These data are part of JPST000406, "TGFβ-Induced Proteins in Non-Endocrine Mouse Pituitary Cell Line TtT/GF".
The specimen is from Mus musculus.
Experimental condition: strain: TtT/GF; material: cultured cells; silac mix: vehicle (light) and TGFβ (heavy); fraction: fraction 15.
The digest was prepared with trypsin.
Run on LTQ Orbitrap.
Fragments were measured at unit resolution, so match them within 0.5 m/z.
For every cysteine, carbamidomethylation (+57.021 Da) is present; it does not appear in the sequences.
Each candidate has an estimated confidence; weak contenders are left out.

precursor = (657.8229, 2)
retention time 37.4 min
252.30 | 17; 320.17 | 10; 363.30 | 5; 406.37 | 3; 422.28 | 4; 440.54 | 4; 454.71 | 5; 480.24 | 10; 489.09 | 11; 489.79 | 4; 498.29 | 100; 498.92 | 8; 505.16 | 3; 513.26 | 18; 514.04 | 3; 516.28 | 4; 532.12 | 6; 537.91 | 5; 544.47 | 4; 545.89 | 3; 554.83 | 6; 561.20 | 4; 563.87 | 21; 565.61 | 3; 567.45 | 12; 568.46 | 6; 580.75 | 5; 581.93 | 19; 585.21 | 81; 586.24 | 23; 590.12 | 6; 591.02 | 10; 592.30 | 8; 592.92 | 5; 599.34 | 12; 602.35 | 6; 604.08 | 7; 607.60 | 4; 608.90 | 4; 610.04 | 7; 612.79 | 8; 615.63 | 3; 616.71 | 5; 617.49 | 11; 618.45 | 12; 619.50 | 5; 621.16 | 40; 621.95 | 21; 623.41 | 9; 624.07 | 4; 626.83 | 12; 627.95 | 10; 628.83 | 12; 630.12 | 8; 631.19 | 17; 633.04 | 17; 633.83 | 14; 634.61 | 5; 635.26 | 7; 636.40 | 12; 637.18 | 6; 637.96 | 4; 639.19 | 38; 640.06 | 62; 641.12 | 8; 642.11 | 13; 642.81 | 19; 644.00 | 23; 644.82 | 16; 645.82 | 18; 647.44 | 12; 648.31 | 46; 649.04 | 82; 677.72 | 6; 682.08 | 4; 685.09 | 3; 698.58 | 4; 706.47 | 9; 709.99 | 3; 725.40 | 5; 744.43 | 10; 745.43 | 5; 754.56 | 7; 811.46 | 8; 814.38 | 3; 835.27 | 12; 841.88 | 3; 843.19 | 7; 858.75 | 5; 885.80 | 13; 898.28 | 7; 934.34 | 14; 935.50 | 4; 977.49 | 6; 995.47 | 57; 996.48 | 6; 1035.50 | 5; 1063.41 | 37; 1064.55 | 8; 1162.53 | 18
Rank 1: MGMPSGHHVEVK(+6.02)
ID confidence: 0.99
Explained intensity: 35%
Bond coverage: 10 of 11
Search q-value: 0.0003
Protein: Zinc finger CCCH-type antiviral protein 1 (Zc3hav1, Q3UPF5)
Location: 369-380
Organism: Mus musculus
Peaks accounted for: 252.30 (y2), 320.17 (b3), 363.30 (y3-H2O), 480.24 (y4), 498.29 (y9^2), 561.20 (b6), 563.87 (y10^2), 581.93 (b11^2), 592.30 (y11^2), 599.34 (y5-H2O), 617.49 (y5), 649.04 (parent-H2O^2), 811.46 (y7), 835.27 (b8), 934.34 (b9), 935.50 (b9 isotope), 977.49 (y9-H2O), 995.47 (y9), 996.48 (y9 isotope), 1063.41 (b10), 1064.55 (b10 isotope), 1162.53 (b11)